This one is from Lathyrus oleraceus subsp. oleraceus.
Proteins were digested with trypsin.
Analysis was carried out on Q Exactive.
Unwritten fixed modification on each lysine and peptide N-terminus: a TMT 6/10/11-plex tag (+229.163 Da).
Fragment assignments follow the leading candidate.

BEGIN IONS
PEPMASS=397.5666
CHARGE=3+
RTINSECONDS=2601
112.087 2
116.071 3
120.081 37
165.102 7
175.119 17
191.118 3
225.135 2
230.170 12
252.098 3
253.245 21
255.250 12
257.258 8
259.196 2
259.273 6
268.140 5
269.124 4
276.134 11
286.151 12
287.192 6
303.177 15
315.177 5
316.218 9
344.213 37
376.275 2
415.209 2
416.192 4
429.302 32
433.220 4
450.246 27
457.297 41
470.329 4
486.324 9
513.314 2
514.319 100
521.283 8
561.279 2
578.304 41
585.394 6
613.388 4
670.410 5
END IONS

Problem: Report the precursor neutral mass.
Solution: Computed: 1189.678 Da. Method: (m/z − 1.00728) × 3.

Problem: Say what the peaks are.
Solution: 112.09 immonium R-NH3, 120.08 immonium F, 175.12 y1, 230.17 intact tag, 259.20 a1, 276.13 internal-FQ, 286.15 y2-NH3, 287.19 b1, 303.18 y2, 316.22 a2, 344.21 b2, 429.30 a3, 433.22 y3-NH3, 450.25 y3, 457.30 b3, 486.32 a4, 514.32 b4, 521.28 y4, 561.28 y5-NH3, 578.30 y5, 585.39 a5, 613.39 b5, 670.41 b6

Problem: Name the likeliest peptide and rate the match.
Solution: GGLGVGAFQR
Confidence: firm

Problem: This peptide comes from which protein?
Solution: Protein component of the small (40S) ribosomal subunit (KIW84_044808, A0A9D5ATF0, Pisum sativum), residues 69 to 78; number of other genes with the same peptide: 1.